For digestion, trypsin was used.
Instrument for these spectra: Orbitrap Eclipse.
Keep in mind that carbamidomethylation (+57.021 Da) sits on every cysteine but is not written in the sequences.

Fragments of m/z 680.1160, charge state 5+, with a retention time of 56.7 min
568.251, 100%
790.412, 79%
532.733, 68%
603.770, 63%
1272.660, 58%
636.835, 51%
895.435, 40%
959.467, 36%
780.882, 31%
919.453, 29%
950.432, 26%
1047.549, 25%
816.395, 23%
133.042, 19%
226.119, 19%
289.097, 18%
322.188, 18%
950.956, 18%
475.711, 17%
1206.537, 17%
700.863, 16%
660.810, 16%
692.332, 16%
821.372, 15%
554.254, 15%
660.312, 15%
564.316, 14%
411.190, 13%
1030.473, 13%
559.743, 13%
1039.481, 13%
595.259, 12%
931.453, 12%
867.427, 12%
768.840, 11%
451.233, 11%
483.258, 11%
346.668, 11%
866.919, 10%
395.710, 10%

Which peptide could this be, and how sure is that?
AHHQFAEENAALCGAGTACGAPQKEPEIEFR
Certainty: confident, 99%
Not ruled out: none

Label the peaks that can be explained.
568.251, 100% b(10)^2
790.412, 79% y(6)
532.733, 68% b(9)^2
603.770, 63% b(11)^2
1272.660, 58% y(10)
636.835, 51% y(10)^2
895.435, 40% y(16)^2
959.467, 36% y(18)^2
780.882, 31% y(13)^2
919.453, 29% y(7)
950.432, 26% ?
1047.549, 25% y(8)
816.395, 23% y(14)^2
133.042, 19% Imm-C(cam)
226.119, 19% y(3)^2
289.097, 18% int. CGA
322.188, 18% y(2)
950.956, 18% y(18)-NH3^2
475.711, 17% b(8)^2
1206.537, 17% b(11)
700.863, 16% y(12)^2
660.810, 16% b(12)^2 iso1
692.332, 16% b(6)
821.372, 15% b(7)
554.254, 15% ?
660.312, 15% b(12)^2
564.316, 14% y(4)
411.190, 13% b(7)^2
1030.473, 13% y(19)-H2O^2
559.743, 13% b(10)-NH3^2
1039.481, 13% y(19)^2
595.259, 12% b(11)-NH3^2
931.453, 12% ?
867.427, 12% y(15)^2 iso1
768.840, 11% b(14)^2
451.233, 11% y(3)
483.258, 11% int. PQKE
346.668, 11% b(6)^2
866.919, 10% y(15)^2
395.710, 10% y(6)^2

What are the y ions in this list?
y2, y3, y4, y6, y7, y8, y10, y12, y13, y14, y15, y16, y18 and y19.